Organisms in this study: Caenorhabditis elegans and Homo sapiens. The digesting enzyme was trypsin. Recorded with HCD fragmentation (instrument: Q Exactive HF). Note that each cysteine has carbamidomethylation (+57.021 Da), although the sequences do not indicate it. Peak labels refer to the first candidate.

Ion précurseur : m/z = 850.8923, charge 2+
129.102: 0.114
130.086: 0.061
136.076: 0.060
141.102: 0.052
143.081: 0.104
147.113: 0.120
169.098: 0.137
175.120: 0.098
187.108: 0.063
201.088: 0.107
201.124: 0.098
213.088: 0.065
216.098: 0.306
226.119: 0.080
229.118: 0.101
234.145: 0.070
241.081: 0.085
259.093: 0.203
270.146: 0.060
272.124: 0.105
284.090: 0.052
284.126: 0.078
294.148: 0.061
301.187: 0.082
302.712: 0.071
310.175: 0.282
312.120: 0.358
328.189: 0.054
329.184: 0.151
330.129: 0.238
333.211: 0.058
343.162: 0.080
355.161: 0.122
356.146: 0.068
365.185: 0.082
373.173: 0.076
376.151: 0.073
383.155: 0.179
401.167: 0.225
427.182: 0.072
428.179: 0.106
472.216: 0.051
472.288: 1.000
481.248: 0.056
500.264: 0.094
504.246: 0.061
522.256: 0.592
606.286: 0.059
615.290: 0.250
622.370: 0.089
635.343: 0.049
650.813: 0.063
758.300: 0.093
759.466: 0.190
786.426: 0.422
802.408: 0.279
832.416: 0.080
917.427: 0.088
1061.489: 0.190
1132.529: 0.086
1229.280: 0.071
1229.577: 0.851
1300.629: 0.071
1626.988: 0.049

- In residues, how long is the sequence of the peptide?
  The peptide is 18 residues long.

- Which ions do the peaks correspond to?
  175.120 y1 +R | 472.288 y4 +PTV | 802.408 y8 | 917.427 y9 +N[Deamidated] | 1061.489 y11 +GS | 1132.529 y12 +A | 1229.577 y13 +P | 615.290 y13++ | 1300.629 y14 +A | 650.813 y14++ | 259.093 b2 +EE | 330.129 b3 +A | 401.167 b4 +A | 606.286 y13-H2O++ | 241.081 b2-H2O | 312.120 b3-H2O | 383.155 b4-H2O | 373.173 a4 | 141.102 int AP-CO | 143.081 int AA | 169.098 int AP | 201.088 int EA | 201.124 int TV | 213.088 int DP | 216.098 int AGS | 226.119 int PAG | 272.124 int EAA | 284.126 int ADP | 343.162 int EAAA | 428.179 int PAGSN[Deamidated]

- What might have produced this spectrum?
  EEAAAPAGSN[Deamidated]GSADPTVR - 99%